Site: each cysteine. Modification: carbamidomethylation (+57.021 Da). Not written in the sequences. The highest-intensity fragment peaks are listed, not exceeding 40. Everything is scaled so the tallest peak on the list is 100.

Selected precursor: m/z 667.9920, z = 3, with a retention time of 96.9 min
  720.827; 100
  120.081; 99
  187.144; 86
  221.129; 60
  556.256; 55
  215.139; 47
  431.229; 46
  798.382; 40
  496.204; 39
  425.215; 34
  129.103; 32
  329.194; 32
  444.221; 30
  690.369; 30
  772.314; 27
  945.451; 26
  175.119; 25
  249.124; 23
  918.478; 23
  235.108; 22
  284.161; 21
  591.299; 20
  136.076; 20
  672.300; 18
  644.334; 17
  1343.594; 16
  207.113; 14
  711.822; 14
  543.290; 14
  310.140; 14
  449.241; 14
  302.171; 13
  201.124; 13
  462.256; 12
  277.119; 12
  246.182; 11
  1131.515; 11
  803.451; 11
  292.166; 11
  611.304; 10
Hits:
1. TISFIPPDGEFELMSYR, probability 0.99
Molecular formula: C92H136N20O28S | Error: -0.6 ppm | Protein: AP-1 complex subunit mu-1 (AP1M1, Q9BXS5) | Taxon: Homo sapiens | Residues whose order the peaks leave open: T1-I2, P7-D8, G9-E10, E12-L13, S15-Y16
Peak assignments: 720.827 [y(12)²⁺] | 120.081 [imm. F] | 187.144 [a(2)] | 556.256 [y(4)] | 215.139 [b(2)] | 431.229 [b(4)-H2O] | 798.382 [y(6)] | 496.204 [int PPDGE] | 425.215 [y(3)] | 945.451 [y(7)] | 175.119 [y(1)] | 249.124 [int EF-CO] | 235.108 [int SF] | 284.161 [b(3)-H2O] | 136.076 [imm. Y] | 672.300 [y(11)²⁺] | 1343.594 [y(11)] | 207.113 [int SF-CO] | 711.822 [y(12)-H2O²⁺] | 310.140 [int PPD] | 449.241 [b(4)] | 302.171 [b(3)] | 201.124 [int IS] | 277.119 [int EF] | 1131.515 [y(9)]

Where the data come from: The sample material stems from Homo sapiens. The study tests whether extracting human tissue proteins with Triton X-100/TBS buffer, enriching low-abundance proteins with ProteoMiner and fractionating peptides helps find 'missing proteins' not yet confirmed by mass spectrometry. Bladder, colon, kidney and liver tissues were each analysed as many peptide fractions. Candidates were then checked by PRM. Recorded for this sample: material: kidney tissue; method: LC-MS/MS, Q Exactive HF. The digesting enzyme was trypsin. Fragmentation technique: HCD.